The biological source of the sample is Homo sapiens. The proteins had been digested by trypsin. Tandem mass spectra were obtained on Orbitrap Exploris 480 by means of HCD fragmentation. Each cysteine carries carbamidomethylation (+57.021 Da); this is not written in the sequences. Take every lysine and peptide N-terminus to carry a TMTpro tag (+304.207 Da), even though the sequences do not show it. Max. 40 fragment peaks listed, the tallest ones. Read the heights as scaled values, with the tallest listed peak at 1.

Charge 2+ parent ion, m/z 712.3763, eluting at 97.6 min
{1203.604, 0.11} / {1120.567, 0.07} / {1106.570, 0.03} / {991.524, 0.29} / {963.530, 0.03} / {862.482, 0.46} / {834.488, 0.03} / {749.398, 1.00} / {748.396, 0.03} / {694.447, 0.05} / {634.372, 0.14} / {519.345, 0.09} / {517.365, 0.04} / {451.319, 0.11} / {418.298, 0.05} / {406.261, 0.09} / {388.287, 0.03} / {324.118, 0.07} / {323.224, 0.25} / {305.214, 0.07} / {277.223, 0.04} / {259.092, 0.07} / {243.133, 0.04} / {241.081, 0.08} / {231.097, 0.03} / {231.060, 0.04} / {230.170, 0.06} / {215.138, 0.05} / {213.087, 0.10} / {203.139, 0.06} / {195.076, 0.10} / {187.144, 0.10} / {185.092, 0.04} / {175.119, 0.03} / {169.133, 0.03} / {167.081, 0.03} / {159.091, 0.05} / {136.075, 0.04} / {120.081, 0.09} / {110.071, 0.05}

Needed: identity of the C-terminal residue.
Alanine, symbol A.

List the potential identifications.
TIDDLEETLA
Probability correct: 0.99

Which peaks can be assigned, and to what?
  187.144 TL-CO internal
  203.139 y2
  213.087 ET-H2O internal
  215.138 TL internal
  231.060 DD internal
  231.097 ET internal
  241.081 EE-H2O internal
  243.133 LE internal
  259.092 EE internal
  305.214 intact tag
  406.261 b1
  519.345 b2
  634.372 b3
  749.398 b4
  834.488 a5
  862.482 b5
  963.530 a6
  991.524 b6
  1120.567 b7
  1203.604 b8-H2O

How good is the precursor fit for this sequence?
-2.4 ppm, based on a calculated m/z of 712.3780.

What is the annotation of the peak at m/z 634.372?
m/z: 634.372 | Ion: b3 | Description: the first 3 residues (TID), charge 1+

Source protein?
Isoform 2 of Tropomyosin beta chain (TPM2, P07951-2), residues 252 to 261; the same sequence is also encoded elsewhere (other genes: 1).